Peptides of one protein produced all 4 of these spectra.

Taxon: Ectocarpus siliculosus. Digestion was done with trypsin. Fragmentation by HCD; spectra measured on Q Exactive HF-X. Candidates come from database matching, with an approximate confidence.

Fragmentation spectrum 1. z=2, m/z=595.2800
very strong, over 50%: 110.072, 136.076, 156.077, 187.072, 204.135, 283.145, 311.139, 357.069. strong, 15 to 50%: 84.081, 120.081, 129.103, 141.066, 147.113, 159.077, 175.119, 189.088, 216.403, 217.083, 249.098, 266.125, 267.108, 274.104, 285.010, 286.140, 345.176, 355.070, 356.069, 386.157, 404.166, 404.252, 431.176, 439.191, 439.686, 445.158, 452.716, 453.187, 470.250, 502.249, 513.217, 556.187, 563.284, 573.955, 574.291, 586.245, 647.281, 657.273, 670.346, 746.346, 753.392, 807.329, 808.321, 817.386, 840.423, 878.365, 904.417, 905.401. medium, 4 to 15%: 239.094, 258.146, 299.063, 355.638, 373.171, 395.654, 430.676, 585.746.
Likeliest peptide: GEVSM[+15.9949]EHTVGK [99%]
Annotation: [(84.081, "imm. K-17"), (110.072, "imm. H"), (129.103, "y1-18"), (147.113, "y1"), (159.077, "a2"), (187.072, "b2"), (204.135, "y2"), (258.146, "a3"), (286.140, "b3"), (345.176, "a4"), (373.171, "b4"), (404.252, "y4"), (452.716, "y8^2"), (470.250, "y9-64^2"), (502.249, "y9^2"), (513.217, "b10-18^2"), (563.284, "precursor-64^2"), (670.346, "y6"), (753.392, "y7-64"), (817.386, "y7"), (840.423, "y8-64"), (904.417, "y8")]

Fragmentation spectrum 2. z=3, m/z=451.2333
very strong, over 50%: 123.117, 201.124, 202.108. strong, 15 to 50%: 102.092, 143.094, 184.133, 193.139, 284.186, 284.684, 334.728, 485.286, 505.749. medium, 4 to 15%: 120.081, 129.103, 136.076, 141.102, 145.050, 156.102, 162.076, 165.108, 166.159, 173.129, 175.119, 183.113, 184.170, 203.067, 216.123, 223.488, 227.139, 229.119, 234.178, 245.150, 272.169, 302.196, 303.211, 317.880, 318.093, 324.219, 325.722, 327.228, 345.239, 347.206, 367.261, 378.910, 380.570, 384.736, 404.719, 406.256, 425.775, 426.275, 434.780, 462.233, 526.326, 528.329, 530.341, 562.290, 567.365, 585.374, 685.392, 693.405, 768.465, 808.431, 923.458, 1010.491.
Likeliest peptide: DILSDDYNLKR [99%]
Annotation: [(136.076, "imm. Y"), (175.119, "y1"), (201.124, "a2"), (229.119, "b2"), (303.211, "y2"), (318.093, "int SDD"), (347.206, "y5^2"), (404.719, "y6^2"), (462.233, "y7^2"), (505.749, "y8^2"), (530.341, "y4"), (562.290, "y9^2"), (693.405, "y5"), (808.431, "y6"), (923.458, "y7"), (1010.491, "y8")]

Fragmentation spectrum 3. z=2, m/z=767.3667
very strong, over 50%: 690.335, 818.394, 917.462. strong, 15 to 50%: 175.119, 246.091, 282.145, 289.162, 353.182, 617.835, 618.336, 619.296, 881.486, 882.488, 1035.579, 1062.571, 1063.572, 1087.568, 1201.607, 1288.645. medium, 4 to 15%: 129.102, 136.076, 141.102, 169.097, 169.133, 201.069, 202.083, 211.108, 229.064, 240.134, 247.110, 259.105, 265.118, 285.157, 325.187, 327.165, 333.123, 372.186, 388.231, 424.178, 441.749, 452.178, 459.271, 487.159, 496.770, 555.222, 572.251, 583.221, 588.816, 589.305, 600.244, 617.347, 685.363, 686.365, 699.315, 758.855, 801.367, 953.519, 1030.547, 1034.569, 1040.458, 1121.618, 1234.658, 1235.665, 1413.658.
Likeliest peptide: MNSNGLVQAC[+57.0215]AVNR [99%]
Annotation: [(175.119, "y1"), (202.083, "int NS"), (229.064, "b2-17"), (246.091, "b2"), (259.105, "int SNG"), (285.157, "int NGL"), (289.162, "y2"), (333.123, "b3"), (372.186, "int SNGL"), (388.231, "y3"), (459.271, "y4"), (487.159, "b5-17"), (600.244, "b6-17"), (619.296, "y5"), (690.335, "y6"), (699.315, "b7-17"), (758.855, "precursor-17^2"), (801.367, "y7-17"), (818.394, "y7"), (917.462, "y8"), (1030.547, "y9"), (1087.568, "y10"), (1201.607, "y11"), (1288.645, "y12")]

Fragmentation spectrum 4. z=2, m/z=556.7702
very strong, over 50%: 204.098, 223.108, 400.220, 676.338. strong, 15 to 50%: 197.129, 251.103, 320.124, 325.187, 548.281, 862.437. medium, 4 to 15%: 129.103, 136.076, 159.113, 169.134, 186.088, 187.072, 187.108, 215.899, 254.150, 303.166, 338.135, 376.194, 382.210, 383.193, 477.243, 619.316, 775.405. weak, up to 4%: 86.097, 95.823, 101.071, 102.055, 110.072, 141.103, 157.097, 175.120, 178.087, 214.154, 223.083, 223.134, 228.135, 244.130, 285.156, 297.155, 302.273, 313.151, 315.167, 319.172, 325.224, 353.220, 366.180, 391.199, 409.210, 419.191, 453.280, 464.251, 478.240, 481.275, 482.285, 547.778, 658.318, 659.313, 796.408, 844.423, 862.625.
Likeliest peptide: SYSVGAATGGSR [99%]
Annotation: [(129.103, "int VG-28"), (136.076, "imm. Y"), (157.097, "int VG"), (159.113, "int SV-28"), (175.120, "y1"), (187.108, "int SV"), (223.108, "a2"), (228.135, "int VGA"), (244.130, "int SVG"), (251.103, "b2"), (315.167, "int SVGA"), (319.172, "y3"), (320.124, "b3-18"), (338.135, "b3"), (376.194, "y4"), (419.191, "b4-18"), (477.243, "y5"), (548.281, "y6"), (619.316, "y7"), (659.313, "y8-17"), (676.338, "y8"), (775.405, "y9"), (844.423, "y10-18"), (862.437, "y10")]

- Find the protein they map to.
  Voltage dependent anion channel (VDAC, D8LG27).

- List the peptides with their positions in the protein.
  DILSDDYNLKR (63-73), GEVSMEHTVGK (150-160), SYSVGAATGGSR (206-217), MNSNGLVQACAVNR (278-291).

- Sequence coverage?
  covered=48; length=320 residues; coverage=15%